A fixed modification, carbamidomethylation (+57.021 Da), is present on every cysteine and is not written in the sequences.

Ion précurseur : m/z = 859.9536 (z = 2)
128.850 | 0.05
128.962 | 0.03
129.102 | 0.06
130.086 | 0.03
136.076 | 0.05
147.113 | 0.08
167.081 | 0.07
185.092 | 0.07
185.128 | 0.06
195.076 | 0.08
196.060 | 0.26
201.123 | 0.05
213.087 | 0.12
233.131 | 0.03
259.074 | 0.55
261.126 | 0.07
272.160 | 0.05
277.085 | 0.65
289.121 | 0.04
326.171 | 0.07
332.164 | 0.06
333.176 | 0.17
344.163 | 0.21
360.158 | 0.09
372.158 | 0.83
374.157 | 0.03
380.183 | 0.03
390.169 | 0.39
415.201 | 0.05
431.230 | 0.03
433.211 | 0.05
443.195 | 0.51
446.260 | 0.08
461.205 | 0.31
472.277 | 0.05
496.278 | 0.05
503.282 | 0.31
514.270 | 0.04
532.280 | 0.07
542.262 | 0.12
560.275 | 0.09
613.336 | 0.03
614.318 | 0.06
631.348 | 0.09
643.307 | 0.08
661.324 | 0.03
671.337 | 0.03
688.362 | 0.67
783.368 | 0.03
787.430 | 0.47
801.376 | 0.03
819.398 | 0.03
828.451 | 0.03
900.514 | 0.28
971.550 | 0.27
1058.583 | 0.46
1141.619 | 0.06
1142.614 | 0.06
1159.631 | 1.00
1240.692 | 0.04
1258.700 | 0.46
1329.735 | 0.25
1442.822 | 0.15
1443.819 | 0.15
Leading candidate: EM[Oxidation]LAVTSAIVGQGLGEK (prob. 99%)
Mods: oxidation on M2; Elemental formula: C73H127N19O26S; Monoisotopic mass: 1717.8920 Da; Error: +0.4 ppm; Share of listed intensity explained: 88%; Cleavages seen: 13 of 16; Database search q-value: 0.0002; Order not fixed by the main ion series: E1-M2, G11-Q12, G15-E16
Interpreted peaks: 1159.631 is y12, 372.158 is b3-H2O, 688.362 is y7, 277.085 is b2, 259.074 is b2-H2O, 443.195 is b4-H2O, 787.430 is y8, 1058.583 is y11, 1258.700 is y13, 390.169 is b3, 461.205 is b4, 503.282 is y5, 900.514 is y9, 971.550 is y10, 1329.735 is y14, 333.176 is y3, 1443.819 is y15 M+1, 1442.822 is y15, 213.087 is b2-CH4SO, 542.262 is b5-H2O, 560.275 is b5, 643.307 is b6-H2O, 147.113 is y1, 446.260 is y4, 261.126 is internal M[Oxidation]L, 532.280 is a5, 326.171 is b3-CH4SO, 1142.614 is y12-NH3, 332.164 is internal M[Oxidation]LA, 129.102 is y1-H2O, 1141.619 is y12-H2O, 614.318 is y6-NH3, 185.128 is internal LA, 433.211 is a4, 496.278 is b5-CH4SO, 201.123 is internal VT, 272.160 is internal AVT, 1240.692 is y13-H2O, 613.336 is y6-H2O, 661.324 is b6, 801.376 is b8-H2O, 671.337 is y7-NH3, 431.230 is internal M[Oxidation]LAV, 130.086 is y1-NH3, 233.131 is internal M[Oxidation]L-CO, 819.398 is b8

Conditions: The sample was digested using trypsin. The instrument was Orbitrap Exploris 480, and the fragmentation method was HCD.